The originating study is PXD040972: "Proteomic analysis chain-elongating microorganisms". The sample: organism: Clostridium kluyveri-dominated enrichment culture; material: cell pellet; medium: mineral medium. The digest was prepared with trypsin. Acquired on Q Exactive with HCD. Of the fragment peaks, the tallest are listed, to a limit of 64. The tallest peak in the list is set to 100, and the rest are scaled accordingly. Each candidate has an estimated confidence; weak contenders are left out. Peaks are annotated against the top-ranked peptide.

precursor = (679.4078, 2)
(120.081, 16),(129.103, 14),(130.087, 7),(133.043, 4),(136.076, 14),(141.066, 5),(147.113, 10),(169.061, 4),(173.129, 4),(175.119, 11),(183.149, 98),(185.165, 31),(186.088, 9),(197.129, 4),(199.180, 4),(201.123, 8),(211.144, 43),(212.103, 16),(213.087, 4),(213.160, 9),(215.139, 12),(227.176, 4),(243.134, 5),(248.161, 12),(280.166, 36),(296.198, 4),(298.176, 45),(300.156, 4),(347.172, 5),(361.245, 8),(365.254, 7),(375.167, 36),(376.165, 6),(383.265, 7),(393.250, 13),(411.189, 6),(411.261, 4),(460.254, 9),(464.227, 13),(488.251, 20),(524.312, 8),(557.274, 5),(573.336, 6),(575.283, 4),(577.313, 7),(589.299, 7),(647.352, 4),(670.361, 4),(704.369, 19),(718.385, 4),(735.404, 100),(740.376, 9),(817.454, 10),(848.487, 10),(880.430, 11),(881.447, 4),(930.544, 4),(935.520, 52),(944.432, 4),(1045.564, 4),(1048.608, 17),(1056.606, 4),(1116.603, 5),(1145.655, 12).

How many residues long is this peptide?
12 residues long.

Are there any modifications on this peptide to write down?
No, nothing to report.

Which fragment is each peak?
y1-H2O at 129.10 | y1-NH3 at 130.09 | imm Y at 136.08 | y1 at 147.11 | a2 at 185.17 | b2 at 213.16 | y2 at 248.16 | internal PLS-H2O at 280.17 | internal PLS at 298.18 | y3 at 361.25 | internal PNY at 375.17 | internal PLSI at 411.26 | internal IPNY at 488.25 | y4 at 524.31 | y10++ at 573.34 | internal PNYIT at 589.30 | y6-NH3 at 718.39 | y6 at 735.40 | y7 at 848.49 | y8 at 935.52 | y9 at 1048.61 | y10 at 1145.66

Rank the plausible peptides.
#1 LVPLSIPNYITK, 99%